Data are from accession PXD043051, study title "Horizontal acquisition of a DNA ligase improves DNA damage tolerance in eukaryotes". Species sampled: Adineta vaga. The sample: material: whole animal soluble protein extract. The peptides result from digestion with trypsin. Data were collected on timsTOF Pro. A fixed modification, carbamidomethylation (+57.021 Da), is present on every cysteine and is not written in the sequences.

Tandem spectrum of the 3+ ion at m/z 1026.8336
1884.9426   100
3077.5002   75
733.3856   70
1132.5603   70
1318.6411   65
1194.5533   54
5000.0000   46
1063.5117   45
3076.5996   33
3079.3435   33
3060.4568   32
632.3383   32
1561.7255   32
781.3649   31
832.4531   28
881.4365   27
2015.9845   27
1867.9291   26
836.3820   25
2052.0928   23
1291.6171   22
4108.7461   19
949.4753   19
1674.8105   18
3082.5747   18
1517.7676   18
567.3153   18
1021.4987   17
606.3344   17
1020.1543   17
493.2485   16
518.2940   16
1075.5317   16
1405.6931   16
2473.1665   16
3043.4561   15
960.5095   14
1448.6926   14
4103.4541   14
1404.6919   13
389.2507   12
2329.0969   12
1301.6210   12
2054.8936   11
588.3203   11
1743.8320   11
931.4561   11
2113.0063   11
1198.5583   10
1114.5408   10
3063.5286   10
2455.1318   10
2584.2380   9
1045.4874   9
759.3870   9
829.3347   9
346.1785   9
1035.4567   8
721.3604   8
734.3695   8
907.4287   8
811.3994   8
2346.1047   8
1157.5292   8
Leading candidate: MTIFIDDINMPIINEWGDQVTNEITR 0.99
PTMs: none | Chemical formula: C135H212N34O44S2 | Calculated mass: 3077.4838 Da | Explained intensity: 65% | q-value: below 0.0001
Ions assigned: b3 (346.1785), y3 (389.2507), b4 (493.2485), y4 (518.2940), int. PIINE (567.3153), b5-H2O (588.3203), b5 (606.3344), y5 (632.3383), b6 (721.3604), y6 (733.3856), y13++ (781.3649), y7 (832.4531), b7 (836.3820), b8-H2O (931.4561), b8 (949.4753), y8 (960.5095), b9 (1063.5117), y9 (1075.5317), y10-H2O (1114.5408), y10 (1132.5603), b10 (1194.5533), b11 (1291.6171), y11-NH3 (1301.6210), y11 (1318.6411), b12 (1404.6919), b12 isotope (1405.6931), b13 (1517.7676), y13 (1561.7255), y14 (1674.8105), b15-NH3 (1743.8320), y16-NH3 (1867.9291), y16 (1884.9426), y17 (2015.9845), y18-NH3 (2113.0063), b20-NH3 (2329.0969), b20 (2346.1047), y21 (2473.1665)